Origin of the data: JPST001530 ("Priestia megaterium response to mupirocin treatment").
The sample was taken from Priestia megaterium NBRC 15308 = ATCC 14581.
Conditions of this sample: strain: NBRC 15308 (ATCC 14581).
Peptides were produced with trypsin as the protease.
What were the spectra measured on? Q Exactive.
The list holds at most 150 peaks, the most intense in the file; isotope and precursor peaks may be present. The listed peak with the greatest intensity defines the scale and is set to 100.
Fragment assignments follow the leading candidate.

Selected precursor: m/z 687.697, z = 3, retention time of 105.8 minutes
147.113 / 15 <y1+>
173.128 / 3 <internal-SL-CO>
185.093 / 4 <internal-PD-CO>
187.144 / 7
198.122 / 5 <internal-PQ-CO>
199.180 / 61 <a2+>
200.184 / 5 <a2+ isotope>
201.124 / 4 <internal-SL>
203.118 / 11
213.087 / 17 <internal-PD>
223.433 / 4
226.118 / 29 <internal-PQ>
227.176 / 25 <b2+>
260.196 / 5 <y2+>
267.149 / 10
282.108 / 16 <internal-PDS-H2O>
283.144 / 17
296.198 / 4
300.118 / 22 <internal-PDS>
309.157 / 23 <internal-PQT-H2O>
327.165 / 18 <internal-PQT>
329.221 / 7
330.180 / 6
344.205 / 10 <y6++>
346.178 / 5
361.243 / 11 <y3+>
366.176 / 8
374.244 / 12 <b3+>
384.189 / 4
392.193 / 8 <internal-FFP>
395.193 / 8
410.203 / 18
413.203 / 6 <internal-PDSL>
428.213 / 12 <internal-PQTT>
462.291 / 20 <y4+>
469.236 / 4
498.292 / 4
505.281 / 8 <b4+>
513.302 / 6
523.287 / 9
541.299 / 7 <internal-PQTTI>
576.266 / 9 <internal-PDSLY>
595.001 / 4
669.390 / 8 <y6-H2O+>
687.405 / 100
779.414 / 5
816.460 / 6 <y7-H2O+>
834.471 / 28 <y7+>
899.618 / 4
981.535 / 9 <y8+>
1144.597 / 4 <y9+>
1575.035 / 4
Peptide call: LIFMPDSLYFFPQTTIK, 0.50; else IIFMPDSLYFFPQTTIK, 0.50
The sequence fits with Ile and with Leu.